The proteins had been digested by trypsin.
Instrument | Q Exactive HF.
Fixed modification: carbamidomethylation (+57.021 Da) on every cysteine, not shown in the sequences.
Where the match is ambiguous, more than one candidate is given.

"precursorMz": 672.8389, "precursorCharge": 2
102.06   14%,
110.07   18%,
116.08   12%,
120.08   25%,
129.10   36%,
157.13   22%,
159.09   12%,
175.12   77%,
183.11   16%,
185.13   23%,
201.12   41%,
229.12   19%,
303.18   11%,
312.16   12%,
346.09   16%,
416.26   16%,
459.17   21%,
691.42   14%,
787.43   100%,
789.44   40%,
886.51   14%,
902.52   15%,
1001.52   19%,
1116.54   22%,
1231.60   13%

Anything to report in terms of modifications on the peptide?
Nope.

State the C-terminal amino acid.
Arginine (R)

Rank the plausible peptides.
LDDDVIEEIAGR
Posterior probability: 99%
Could also be: none

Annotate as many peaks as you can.
175.12  y1
303.18  y3
416.26  y4
787.43  y7
886.51  y8
1001.52  y9
1116.54  y10
1231.60  y11
229.12  b2
459.17  b4
201.12  a2
157.13  int. IA-CO
185.13  int. IA
346.09  int. DDD
102.06  imm. E

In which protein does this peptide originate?
DEAD/DEAH box helicase (F6W70_11925, A0AAD3X2T5, Microbacterium maritypicum), residues 738 to 749 (shared; other genes: 3).

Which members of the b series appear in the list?
b2 and b4.